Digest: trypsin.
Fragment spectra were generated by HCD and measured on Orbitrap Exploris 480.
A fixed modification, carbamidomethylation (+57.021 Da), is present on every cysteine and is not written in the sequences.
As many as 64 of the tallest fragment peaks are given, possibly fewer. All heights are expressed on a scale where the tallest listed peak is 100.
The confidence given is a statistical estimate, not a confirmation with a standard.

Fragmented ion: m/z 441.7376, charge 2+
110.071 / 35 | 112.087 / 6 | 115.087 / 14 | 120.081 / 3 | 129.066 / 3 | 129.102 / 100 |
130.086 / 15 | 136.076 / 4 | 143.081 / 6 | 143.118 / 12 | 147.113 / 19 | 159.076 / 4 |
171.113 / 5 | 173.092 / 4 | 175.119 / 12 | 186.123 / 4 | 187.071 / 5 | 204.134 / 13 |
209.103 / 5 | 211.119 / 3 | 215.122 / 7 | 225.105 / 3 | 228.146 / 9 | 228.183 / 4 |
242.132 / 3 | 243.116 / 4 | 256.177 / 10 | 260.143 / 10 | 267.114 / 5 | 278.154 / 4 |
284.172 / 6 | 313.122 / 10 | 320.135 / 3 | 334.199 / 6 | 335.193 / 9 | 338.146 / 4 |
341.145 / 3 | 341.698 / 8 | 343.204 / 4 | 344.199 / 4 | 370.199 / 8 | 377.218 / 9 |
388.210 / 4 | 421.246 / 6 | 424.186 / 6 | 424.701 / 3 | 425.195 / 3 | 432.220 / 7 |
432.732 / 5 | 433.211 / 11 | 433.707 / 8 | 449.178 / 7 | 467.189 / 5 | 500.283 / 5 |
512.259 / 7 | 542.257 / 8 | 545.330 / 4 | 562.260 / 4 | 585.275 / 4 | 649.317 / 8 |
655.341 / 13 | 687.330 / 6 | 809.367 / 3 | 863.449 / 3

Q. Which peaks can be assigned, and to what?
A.
m/z 110.071: H immonium
m/z 129.102: y1-H2O
m/z 130.086: y1-NH3
m/z 147.113: y1
m/z 173.092: a2
m/z 186.123: y2-H2O
m/z 204.134: y2
m/z 320.135: b3-H2O
m/z 338.146: b3
m/z 341.698: y6++
m/z 377.218: y7++
m/z 432.732: precursor-H2O++
m/z 449.178: b4-H2O
m/z 467.189: b4
m/z 545.330: y5
m/z 562.260: b5-H2O

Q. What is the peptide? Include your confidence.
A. EAHEIVGK
Estimated confidence: 99%

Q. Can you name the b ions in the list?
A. b3 and b4.

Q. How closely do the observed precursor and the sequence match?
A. With a calculated m/z of 441.7376, the error comes to 0.0 ppm.